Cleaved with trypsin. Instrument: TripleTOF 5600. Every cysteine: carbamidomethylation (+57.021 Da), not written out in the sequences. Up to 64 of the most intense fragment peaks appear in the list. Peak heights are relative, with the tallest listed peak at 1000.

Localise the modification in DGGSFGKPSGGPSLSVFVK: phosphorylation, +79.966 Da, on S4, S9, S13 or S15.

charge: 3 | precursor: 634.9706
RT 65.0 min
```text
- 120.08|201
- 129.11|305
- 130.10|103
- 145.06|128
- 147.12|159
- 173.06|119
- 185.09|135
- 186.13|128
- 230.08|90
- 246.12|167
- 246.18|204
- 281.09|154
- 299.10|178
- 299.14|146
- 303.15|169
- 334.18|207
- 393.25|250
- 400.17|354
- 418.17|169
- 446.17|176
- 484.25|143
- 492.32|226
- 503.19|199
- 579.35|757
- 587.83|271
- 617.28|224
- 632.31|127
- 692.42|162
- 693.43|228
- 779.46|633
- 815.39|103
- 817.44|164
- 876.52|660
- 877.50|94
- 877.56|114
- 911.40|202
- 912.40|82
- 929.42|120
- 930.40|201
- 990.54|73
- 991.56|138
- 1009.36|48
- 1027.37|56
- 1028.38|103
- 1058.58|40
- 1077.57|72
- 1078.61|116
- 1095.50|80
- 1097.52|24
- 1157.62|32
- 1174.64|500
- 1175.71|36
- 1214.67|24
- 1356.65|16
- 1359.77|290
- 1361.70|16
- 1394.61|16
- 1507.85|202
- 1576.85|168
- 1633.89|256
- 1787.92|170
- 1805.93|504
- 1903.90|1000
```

DGGS(+79.97)FGKPSGGPSLSVFVK, modified at S4. ion(s): y12++ at 587.83, y12 at 1174.64 and y14 at 1359.77 | fits: S4 | does not fit: S9. The evidence from y7 at 779.46, y8 at 876.52 and y12 at 1174.64 fits S4 and not S13. Ion evidence (y5 at 579.35, y7 at 779.46 and y8 at 876.52) fits S4, not S15.

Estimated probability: 0.99
Interpreted peaks:
* 145.06 = a2
* 147.12 = y1
* 173.06 = b2
* 186.13 = GK internal
* 230.08 = b3
* 246.18 = y2
* 299.10 = b4-H3PO4
* 393.25 = y3
* 446.17 = b5-H3PO4
* 492.32 = y4
* 503.19 = b6-H3PO4
* 579.35 = y5
* 587.83 = y12++
* 692.42 = y6
* 779.46 = y7
* 876.52 = y8
* 929.42 = b11-H3PO4
* 1009.36 = b11-H2O
* 1027.37 = b11
* 1157.62 = y12-NH3
* 1174.64 = y12
* 1359.77 = y14